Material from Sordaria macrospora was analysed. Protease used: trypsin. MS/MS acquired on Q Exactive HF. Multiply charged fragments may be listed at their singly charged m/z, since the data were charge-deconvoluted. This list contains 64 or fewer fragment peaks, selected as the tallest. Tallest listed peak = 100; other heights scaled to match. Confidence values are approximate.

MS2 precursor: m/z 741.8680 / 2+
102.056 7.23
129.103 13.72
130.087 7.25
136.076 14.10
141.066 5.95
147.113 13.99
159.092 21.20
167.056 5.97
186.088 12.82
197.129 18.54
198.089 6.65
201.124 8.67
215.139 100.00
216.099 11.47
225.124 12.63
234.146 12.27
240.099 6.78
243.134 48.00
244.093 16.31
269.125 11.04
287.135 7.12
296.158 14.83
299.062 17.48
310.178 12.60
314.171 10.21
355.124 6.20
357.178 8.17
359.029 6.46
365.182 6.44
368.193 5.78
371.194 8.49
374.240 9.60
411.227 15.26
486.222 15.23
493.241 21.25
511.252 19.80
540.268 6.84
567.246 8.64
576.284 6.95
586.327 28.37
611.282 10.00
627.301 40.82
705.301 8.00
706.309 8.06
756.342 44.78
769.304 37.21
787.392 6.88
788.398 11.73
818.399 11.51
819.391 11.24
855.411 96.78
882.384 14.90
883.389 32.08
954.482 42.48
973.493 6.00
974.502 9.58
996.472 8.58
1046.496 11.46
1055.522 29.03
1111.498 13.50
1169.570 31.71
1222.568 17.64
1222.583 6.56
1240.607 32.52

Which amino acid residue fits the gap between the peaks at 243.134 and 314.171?
Measured gap 71.037 versus residue mass 71.037: a match to alanine (A).

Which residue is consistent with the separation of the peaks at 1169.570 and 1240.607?
Delta = 71.037; match: alanine (A) (residue mass 71.037).

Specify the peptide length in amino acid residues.
Peptide length = 13 residues.

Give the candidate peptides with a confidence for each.
ELANTVVESETYK (0.99)

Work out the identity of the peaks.
215.139 [a2] | 855.411 [y7] | 243.134 [b2] | 756.342 [y6] | 954.482 [y8] | 627.301 [y5] | 1240.607 [y11] | 1169.570 [y10] | 1055.522 [y9] | 511.252 [b5-H2O] | 411.227 [y3] | 296.158 [b3-H2O] | 136.076 [imm Y] | 147.113 [y1] | 129.103 [y1-H2O] | 186.088 [internal-AN] | 225.124 [b2-H2O] | 310.178 [y2] | 216.099 [internal-NT] | 269.125 [internal-ANT-H2O] | 314.171 [b3] | 201.124 [internal-TV] | 130.087 [y1-NH3] | 102.056 [a1] | 287.135 [internal-ANT] | 576.284 [y10-H2O^2] | 540.268 [y4] | 198.089 [internal-NT-H2O]

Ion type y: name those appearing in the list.
y1, y2, y3, y4, y5, y6, y7, y8, y9, y10 and y11.

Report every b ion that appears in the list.
b2 and b3.

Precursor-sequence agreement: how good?
The calculated m/z equals 741.8698; accordingly, the error equals -2.4 ppm.

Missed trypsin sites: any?
No missed cleavages.